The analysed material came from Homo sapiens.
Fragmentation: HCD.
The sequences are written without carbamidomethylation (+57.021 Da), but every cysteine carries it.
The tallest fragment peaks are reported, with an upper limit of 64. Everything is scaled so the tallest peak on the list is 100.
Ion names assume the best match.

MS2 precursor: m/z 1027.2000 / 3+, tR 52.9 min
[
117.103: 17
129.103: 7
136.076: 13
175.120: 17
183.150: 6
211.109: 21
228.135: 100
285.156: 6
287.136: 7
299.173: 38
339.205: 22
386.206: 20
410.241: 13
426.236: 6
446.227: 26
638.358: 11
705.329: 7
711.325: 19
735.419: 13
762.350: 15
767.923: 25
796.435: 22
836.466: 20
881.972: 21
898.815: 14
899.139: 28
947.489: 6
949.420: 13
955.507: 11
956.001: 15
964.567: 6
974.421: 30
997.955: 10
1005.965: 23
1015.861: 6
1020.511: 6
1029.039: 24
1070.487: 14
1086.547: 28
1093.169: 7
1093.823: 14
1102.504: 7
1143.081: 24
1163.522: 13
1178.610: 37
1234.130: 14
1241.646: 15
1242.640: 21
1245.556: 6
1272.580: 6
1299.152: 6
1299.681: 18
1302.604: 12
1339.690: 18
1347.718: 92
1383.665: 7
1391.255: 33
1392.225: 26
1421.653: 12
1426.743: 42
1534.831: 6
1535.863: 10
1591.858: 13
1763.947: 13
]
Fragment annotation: 175.12 (y1 +R) | 735.42 (y6) | 836.47 (y7 +T) | 964.57 (y8 +K) | 1534.83 (y13) | 767.92 (y13++) | 1591.86 (y14 +G) | 796.44 (y14++) | 881.97 (y16++ +GN) | 955.51 (y17++ +F) | 1029.04 (y18++ +F) | 1086.55 (y19++ +D) | 1143.08 (y20++ +L) | 1178.61 (y21++ +A) | 1242.64 (y22++ +Q) | 1347.72 (y24++ +PL) | 1426.74 (y26++ +AS) | 228.14 (b2 +VQ) | 299.17 (b3 +A) | 386.21 (b4 +S) | 1020.51 (y18-NH3++) | 1234.13 (y22-NH3++) | 211.11 (b2-NH3) | 1299.68 (b12-H2O) | 285.16 (GNL internal) | 287.14 (QAS internal) | 339.21 (PLQ internal) | 410.24 (PLQA internal) | 426.24 (SPLQ internal) | 638.36 (PLQALD internal) | 136.08 (Y immonium) | 956.00 (y17++ iso1)
Ranking:
- VQASPLQALDFFGNGPPVNYKTGNLYLR 90%
Elemental formula: C142H215N37O40 | Theoretical neutral mass: 3078.5927 Da | Precursor mass error: -4.7 ppm | Matched intensity: 62% | Cleavages seen: 16 of 27 | From protein: Gamma-interferon-inducible lysosomal thiol reductase (IFI30, P13284) | Location: 24-51 | Organism: Homo sapiens | Measured neutral mass: 3078.578 Da